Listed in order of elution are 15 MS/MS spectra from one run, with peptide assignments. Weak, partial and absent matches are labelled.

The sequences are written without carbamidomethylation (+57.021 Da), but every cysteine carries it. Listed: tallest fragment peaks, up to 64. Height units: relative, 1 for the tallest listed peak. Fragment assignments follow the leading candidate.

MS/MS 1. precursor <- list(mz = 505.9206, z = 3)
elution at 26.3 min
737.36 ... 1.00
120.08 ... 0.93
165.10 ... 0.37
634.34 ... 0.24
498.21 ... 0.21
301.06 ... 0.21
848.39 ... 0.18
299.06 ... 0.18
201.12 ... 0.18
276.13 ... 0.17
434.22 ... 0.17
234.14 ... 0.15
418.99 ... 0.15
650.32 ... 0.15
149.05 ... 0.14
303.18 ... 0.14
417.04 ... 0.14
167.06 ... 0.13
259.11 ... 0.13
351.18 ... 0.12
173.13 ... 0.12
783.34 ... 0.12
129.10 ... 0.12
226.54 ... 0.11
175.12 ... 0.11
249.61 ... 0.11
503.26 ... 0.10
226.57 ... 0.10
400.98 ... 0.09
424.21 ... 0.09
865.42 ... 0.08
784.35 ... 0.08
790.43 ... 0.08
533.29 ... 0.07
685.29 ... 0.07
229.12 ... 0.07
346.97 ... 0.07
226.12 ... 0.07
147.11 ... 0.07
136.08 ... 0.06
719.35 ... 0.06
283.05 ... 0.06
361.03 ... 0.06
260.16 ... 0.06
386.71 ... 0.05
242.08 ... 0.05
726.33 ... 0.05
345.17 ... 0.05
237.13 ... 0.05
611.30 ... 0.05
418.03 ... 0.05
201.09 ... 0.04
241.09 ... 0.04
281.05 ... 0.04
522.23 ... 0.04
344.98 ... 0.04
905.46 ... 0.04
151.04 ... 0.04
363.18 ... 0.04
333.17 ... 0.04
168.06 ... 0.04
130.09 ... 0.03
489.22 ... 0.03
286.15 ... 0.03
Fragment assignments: 147.11 y1; 234.14 y2; 434.22 y4; 533.29 y5; 634.34 y6; 790.43 y8; 905.46 y9; 237.13 b2; 351.18 b3; 498.21 b4; 249.61 b4++; 611.30 b5; 726.33 b6; 783.34 b7; 129.10 y1-H2O; 130.09 y1-NH3; 345.17 y3-H2O; 386.71 y8-H2O++; 333.17 b3-H2O; 241.09 b4-NH3++; 719.35 b7-CH4SO
Proposed sequence: HVNM(ox)LDGVTVAESK, near certain, 99%
Another precursor seems to contribute: FQSFAEQR, 2+, precursor 506.75. Ions: 175.12 y1; 276.13 b2; 303.18 y2; 503.26 y4; 650.32 y5; 737.36 y6; 865.42 y7

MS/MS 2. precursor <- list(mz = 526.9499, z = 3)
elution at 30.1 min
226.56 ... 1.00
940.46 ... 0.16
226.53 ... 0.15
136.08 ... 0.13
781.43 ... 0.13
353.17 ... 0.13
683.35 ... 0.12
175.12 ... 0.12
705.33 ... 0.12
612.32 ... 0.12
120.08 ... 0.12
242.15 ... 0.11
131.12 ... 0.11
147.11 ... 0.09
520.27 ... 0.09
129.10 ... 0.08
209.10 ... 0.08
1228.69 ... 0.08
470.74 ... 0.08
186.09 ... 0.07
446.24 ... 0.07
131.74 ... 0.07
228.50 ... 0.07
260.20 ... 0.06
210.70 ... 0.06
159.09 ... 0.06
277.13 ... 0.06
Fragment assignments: 175.12 y1; 612.32 y6; 683.35 y7; 940.46 y9; 470.74 y9++; 520.27 y10++; 242.15 b2
Proposed sequence: LQANLVEQAHAASAR, very likely, 90%

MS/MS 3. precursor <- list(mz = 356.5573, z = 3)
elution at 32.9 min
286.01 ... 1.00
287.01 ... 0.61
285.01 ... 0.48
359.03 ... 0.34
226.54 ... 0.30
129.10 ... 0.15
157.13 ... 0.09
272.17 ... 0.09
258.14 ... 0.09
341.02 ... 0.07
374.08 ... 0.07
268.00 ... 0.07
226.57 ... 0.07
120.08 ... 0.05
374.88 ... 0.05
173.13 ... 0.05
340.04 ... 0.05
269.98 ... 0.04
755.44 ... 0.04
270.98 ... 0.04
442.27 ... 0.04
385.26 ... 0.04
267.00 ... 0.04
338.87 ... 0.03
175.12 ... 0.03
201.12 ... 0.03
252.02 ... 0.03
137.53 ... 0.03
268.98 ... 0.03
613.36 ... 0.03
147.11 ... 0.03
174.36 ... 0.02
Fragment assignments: 175.12 y1; 272.17 y2; 385.26 y3; 755.44 y6; 157.13 a2
Proposed sequence: AIKELQLPR, very likely, 90%

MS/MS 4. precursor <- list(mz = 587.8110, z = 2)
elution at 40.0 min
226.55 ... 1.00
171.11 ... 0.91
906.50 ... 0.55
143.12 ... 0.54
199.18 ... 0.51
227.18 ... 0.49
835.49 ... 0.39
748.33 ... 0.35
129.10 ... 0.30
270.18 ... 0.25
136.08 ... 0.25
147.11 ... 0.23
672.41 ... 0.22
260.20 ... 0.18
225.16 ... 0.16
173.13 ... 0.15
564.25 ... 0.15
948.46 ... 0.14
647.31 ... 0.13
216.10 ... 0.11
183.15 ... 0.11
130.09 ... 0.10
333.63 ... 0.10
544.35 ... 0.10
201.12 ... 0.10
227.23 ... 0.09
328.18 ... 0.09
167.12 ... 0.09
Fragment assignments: 147.11 y1; 564.25 y5; 748.33 y7; 948.46 y9; 227.18 b2; 129.10 y1-H2O; 130.09 y1-NH3; 199.18 a2
Proposed sequence: LLLSPSADACK, very likely, 90%

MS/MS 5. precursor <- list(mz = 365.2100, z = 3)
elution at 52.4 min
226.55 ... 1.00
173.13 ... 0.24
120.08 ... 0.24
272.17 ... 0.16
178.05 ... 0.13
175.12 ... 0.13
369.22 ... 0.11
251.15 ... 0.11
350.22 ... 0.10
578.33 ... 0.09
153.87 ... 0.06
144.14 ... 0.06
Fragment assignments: 175.12 y1; 272.17 y2; 369.22 y3; 350.22 b3; 578.33 b5; 120.08 immonium F
Proposed sequence: VIHIDFPPR, near certain, 99%

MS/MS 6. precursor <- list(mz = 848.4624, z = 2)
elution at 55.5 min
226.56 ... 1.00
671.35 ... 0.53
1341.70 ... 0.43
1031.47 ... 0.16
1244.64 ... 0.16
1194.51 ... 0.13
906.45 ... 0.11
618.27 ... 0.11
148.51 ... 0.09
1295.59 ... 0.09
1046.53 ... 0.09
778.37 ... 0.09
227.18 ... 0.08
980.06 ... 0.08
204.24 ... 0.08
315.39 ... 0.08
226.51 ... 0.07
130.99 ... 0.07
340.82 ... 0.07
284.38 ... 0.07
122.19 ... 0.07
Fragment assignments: 778.37 y7; 906.45 y8; 1244.64 y11; 1341.70 y12; 671.35 y12++; 227.18 b2
Proposed sequence: ILQPPQLQYGQGTPR, very likely, 90%

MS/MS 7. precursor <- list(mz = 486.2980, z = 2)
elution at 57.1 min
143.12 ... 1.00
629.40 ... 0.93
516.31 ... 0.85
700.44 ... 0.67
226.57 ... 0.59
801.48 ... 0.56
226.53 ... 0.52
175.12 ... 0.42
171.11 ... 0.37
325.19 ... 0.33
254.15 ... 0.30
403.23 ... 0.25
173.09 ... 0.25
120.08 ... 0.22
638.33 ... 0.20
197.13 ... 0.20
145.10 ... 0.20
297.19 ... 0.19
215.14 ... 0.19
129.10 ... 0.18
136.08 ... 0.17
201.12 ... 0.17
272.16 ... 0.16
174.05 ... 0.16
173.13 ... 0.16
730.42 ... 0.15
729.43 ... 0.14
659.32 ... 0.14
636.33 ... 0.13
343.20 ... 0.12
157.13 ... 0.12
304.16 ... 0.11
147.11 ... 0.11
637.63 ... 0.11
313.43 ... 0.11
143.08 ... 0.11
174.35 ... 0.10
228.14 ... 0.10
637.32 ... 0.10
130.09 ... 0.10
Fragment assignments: 175.12 y1; 304.16 y2; 403.23 y3; 516.31 y4; 629.40 y5; 700.44 y6; 801.48 y7; 171.11 b2; 272.16 b3; 343.20 b4; 254.15 b3-H2O; 325.19 b4-H2O; 143.12 a2; 145.10 int. TA-CO; 173.09 int. TA; 197.13 int. LT-H2O; 215.14 int. LT
Proposed sequence: GLTAILVER, near certain, 99%

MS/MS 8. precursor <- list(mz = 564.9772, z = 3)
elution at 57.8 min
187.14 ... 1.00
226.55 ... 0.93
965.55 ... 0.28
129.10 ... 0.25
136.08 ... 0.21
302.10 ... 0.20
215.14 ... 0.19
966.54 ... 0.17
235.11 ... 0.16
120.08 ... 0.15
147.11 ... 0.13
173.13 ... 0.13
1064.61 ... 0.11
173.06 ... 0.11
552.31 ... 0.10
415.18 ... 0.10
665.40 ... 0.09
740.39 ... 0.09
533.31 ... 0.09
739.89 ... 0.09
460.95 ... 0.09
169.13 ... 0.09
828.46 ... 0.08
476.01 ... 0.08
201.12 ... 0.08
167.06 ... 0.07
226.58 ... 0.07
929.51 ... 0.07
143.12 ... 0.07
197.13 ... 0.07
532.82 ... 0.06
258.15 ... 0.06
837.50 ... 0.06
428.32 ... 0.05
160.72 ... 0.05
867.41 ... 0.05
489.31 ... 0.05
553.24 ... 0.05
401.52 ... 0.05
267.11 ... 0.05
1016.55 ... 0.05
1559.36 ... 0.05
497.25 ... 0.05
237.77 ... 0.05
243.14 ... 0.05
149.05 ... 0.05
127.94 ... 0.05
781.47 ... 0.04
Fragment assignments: 147.11 y1; 489.31 y4; 837.50 y7; 965.55 y9; 1064.61 y10; 532.82 y10++; 739.89 y14++; 215.14 b2; 129.10 y1-H2O; 197.13 b2-H2O; 187.14 a2; 302.10 int. GDE; 415.18 int. LGDE; 533.31 int. YKLQ; 136.08 immonium Y; 740.39 y14++ 13C
Proposed sequence: TLGDELVGAGYKLQTK, very likely, 90%

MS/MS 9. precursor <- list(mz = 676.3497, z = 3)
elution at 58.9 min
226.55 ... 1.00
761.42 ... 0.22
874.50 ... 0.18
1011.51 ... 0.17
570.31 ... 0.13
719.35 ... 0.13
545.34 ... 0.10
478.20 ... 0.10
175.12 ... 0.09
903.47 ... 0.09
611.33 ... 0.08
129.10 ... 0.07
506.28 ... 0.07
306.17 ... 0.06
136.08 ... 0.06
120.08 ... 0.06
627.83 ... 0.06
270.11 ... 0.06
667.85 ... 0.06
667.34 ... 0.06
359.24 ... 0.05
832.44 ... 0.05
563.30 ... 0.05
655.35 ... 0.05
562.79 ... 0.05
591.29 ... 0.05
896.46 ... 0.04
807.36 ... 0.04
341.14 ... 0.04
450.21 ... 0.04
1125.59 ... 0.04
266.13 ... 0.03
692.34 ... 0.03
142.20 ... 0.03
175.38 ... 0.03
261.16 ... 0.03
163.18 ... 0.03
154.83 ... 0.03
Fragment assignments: 175.12 y1; 359.24 y3; 611.33 y5; 306.17 y5++; 896.46 y8; 562.79 y10++; 719.35 b7; 832.44 b8; 903.47 b9; 655.35 b7-CH4SO
Proposed sequence: M(ox)RGSITGLALDDGLHDLAR, very likely, 90%

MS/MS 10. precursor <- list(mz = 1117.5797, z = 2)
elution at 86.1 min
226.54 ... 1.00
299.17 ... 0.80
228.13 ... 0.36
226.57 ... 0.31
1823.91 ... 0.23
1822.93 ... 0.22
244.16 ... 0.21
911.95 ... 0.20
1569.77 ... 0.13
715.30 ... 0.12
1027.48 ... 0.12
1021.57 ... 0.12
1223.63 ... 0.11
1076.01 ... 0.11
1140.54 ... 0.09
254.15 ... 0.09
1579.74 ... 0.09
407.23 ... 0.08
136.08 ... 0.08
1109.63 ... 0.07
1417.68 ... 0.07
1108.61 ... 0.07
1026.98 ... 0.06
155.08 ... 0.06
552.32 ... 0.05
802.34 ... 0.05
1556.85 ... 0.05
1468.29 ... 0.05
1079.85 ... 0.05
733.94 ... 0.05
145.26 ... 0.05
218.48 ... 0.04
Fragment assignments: 244.16 y2; 407.23 y3; 1021.57 y9; 1108.61 y10; 1223.63 y11; 1569.77 y14; 911.95 y17++; 228.13 b2; 299.17 b3; 155.08 int. PG; 254.15 int. PGV; 136.08 immonium Y
Proposed sequence: LNALPGVSCVDSPGALYLYPK, very likely, 90%

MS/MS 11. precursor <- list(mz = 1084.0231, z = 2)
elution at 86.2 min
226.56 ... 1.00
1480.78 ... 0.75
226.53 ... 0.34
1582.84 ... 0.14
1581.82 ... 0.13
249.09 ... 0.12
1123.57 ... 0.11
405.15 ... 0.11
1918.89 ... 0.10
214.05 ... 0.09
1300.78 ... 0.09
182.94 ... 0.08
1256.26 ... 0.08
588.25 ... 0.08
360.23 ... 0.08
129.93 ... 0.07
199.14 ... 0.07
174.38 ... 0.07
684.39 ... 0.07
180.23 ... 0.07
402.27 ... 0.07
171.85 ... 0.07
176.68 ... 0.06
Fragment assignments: 1123.57 y9; 1480.78 y12; 1581.82 y13; 249.09 b2; 405.15 b4-H2O
Proposed sequence: TM(ox)SSYTPFLTENLYQSLR, toss-up, 60%; something else, toss-up, 40%

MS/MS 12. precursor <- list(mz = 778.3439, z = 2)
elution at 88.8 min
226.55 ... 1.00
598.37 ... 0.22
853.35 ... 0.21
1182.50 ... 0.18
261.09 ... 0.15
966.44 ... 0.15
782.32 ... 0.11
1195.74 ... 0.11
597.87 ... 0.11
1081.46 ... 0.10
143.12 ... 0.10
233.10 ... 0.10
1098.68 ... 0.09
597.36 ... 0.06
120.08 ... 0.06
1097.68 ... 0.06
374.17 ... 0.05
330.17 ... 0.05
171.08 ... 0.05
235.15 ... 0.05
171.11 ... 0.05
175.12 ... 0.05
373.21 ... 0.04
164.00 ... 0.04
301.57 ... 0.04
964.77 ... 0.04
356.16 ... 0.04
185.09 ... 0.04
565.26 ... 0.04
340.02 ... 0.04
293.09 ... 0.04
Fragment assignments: 175.12 y1; 782.32 y6; 853.35 y7; 966.44 y8; 1081.46 y9; 1182.50 y10; 261.09 b2; 374.17 b3; 356.16 b3-H2O; 233.10 a2; 330.17 int. ITD
Proposed sequence: EMITDLASMMEER, near certain, 99%

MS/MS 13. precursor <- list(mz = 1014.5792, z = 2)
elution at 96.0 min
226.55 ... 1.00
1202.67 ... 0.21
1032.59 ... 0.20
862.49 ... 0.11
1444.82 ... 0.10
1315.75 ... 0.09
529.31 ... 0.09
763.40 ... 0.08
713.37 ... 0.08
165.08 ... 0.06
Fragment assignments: 529.31 y5; 763.40 y7; 862.49 y8; 1032.59 y10; 1202.67 y12; 1315.75 y13; 1444.82 y14; 713.37 b7
Proposed sequence: VIATAQELGIAVVAYSPLGR, very likely, 90%

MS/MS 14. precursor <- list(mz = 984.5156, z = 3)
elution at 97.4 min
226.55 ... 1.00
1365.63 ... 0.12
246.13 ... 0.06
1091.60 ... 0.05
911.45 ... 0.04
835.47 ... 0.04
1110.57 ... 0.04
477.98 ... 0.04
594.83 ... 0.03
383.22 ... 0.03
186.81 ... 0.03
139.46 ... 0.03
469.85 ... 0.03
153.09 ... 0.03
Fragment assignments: 1365.63 y12; 1091.60 b10; 594.83 b11++
Proposed sequence: QKPLAPDELVPITALPEWAQQGFSGMK, toss-up, 60%; something else, toss-up, 40%

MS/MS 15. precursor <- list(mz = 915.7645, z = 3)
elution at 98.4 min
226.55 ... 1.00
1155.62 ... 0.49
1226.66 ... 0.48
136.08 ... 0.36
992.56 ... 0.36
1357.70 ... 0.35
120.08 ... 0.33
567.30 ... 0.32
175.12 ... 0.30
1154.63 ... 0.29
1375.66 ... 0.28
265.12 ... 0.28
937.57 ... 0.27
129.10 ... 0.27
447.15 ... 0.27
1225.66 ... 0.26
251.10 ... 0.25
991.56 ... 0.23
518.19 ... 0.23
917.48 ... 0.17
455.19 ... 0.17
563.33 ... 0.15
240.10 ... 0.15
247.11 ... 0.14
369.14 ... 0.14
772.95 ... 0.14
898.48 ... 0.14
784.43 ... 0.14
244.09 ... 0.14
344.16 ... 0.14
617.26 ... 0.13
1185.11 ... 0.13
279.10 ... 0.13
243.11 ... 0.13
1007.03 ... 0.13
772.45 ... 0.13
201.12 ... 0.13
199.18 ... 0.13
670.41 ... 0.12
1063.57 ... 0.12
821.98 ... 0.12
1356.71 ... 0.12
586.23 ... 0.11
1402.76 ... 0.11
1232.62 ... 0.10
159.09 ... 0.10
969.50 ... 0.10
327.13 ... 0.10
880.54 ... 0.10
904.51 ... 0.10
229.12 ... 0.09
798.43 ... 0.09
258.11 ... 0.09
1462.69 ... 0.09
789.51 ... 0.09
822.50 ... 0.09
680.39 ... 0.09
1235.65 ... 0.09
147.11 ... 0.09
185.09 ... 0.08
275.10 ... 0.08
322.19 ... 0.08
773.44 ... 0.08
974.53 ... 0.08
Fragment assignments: 175.12 y1; 567.30 y5; 680.39 y6; 974.53 y8; 1375.66 y12; 1462.69 y13; 258.11 b2; 240.10 b2-H2O; 369.14 b3-H2O; 120.08 immonium F
Proposed sequence: EQELFFFNDLSPGSCFFLPHGTR, very likely, 90%

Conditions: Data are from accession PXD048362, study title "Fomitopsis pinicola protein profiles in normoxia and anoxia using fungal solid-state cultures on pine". The sample was obtained from Fomitopsis pinicola. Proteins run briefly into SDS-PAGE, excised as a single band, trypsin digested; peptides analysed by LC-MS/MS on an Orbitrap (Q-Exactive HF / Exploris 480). Enzyme: trypsin. Instrument of acquisition: Orbitrap Exploris 480.